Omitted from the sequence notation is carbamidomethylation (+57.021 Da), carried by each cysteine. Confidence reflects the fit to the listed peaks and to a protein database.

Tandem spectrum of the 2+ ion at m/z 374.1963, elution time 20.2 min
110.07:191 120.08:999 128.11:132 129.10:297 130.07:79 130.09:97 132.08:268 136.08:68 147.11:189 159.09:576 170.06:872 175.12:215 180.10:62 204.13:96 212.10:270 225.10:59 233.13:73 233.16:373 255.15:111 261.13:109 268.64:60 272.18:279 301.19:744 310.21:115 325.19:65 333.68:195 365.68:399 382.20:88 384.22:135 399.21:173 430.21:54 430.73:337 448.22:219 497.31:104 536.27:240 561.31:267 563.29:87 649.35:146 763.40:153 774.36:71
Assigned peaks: 147.11: y1 +K | 204.13: y2 +G | 301.19: y3 +P | 448.22: y4 +M[Oxidation] | 129.10: y1-H2O | 130.09: y1-NH3 | 384.22: y4-CH4SO | 430.21: y4-H2O | 272.18: a3 | 365.68: parent-NH3(2+)
Best hit: KGNM[Oxidation]PGK
Confidence in the match: 0.90
Monoisotopic mass: 746.3745 Da
Mass error: +4.7 ppm
Matched intensity: 28%
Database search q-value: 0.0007
Precursor neutral mass: 746.378 Da
Likely also present: FLPNLHSHR [z=3] - 175.12: y1 | 399.21: y3 | 536.27: y4 | 649.35: y5 | 763.40: y6

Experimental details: Protein digestion was performed with trypsin. Instrument: Orbitrap Exploris 480 (fragmentation by HCD).